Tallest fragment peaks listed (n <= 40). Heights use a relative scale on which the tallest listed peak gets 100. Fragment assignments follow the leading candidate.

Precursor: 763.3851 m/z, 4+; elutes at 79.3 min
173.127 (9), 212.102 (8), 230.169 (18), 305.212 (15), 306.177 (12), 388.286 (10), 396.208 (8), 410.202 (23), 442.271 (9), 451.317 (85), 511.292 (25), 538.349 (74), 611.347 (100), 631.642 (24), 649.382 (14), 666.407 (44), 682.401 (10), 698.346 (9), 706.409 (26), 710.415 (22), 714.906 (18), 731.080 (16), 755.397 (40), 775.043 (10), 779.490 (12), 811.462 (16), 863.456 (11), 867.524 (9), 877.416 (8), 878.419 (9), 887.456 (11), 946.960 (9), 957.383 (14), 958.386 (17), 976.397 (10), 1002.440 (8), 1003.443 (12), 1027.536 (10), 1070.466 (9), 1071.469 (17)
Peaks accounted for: 305.21 [cleaved tag], 306.18 [y2²⁺], 410.20 [b4²⁺], 442.27 [b1], 451.32 [y1], 511.29 [b2-H3PO4], 611.35 [y2], 706.41 [b7-H3PO4²⁺], 710.42 [y3], 755.40 [b7²⁺], 811.46 [y4], 863.46 [b10-H3PO4²⁺], 946.96 [b11-H2O²⁺], 1027.54 [y6]
Peptide call: (+304.21)-HS(+79.97)PIK(+304.21)EEPC(+57.02)GSISETVC(+57.02)K(+304.21)
How sure: moderate, 75%
Lower-ranked matches: (+304.21)-HS(+79.97)PIK(+304.21)EEPC(+57.02)GSLSETVC(+57.02)K(+304.21) - very weak, 10%
I/L variants: identical fragment masses.
Neutral mass: 3049.511 Da

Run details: Recorded for this sample: fraction: 6. The digestion used trypsin. Precursor fragmentation: HCD.